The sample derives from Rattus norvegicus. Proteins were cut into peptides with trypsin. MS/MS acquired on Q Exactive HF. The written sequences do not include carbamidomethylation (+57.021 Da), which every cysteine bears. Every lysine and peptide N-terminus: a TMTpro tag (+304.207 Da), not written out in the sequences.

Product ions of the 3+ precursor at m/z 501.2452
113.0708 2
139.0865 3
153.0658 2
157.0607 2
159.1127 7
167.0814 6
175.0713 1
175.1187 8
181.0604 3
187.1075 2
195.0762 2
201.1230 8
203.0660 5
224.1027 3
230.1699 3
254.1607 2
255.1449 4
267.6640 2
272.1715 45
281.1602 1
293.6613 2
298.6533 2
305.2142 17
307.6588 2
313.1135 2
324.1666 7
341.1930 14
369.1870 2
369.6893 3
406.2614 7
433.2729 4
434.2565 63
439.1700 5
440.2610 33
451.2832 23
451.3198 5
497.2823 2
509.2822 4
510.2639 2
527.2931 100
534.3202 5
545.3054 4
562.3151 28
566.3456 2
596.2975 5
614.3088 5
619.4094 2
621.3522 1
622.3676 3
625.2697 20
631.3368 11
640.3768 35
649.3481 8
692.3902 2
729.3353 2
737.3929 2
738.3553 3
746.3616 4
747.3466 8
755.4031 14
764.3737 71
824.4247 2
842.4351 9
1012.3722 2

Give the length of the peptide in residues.
The peptide is 10 residues long.

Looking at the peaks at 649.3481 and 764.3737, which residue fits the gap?
The match is aspartate (D): gap 115.0256, residue mass 115.0269.

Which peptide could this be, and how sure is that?
1) EQSDISVS[Phospho]PR | 0.99

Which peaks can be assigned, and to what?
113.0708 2 unknown
139.0865 3 unknown
153.0658 2 unknown
157.0607 2 unknown
159.1127 7 int. SV-CO
167.0814 6 unknown
175.0713 1 int. SD-CO
175.1187 8 y1
181.0604 3 unknown
187.1075 2 int. SV
195.0762 2 unknown
201.1230 8 int. IS
203.0660 5 int. SD
224.1027 3 unknown
230.1699 3 unknown
254.1607 2 y2-H2O
255.1449 4 y2-NH3
267.6640 2 unknown
272.1715 45 y2
281.1602 1 unknown
293.6613 2 unknown
298.6533 2 unknown
305.2142 17 whole tag
307.6588 2 unknown
313.1135 2 unknown
324.1666 7 unknown
341.1930 14 y3-H3PO4
369.1870 2 unknown
369.6893 3 unknown
406.2614 7 a1
433.2729 4 unknown
434.2565 63 b1
439.1700 5 y3
440.2610 33 y4-H3PO4
451.2832 23 unknown
451.3198 5 unknown
497.2823 2 unknown
509.2822 4 unknown
510.2639 2 unknown
527.2931 100 y5-H3PO4
534.3202 5 a2
545.3054 4 unknown
562.3151 28 b2
566.3456 2 unknown
596.2975 5 unknown
614.3088 5 unknown
619.4094 2 unknown
621.3522 1 a3
622.3676 3 unknown
625.2697 20 y5
631.3368 11 b3-H2O
640.3768 35 y6-H3PO4
649.3481 8 b3
692.3902 2 unknown
729.3353 2 unknown
737.3929 2 unknown
738.3553 3 y6
746.3616 4 b4-H2O
747.3466 8 b4-NH3
755.4031 14 y7-H3PO4
764.3737 71 b4
824.4247 2 unknown
842.4351 9 y8-H3PO4
1012.3722 2 unknown

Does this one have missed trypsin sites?
No site was missed.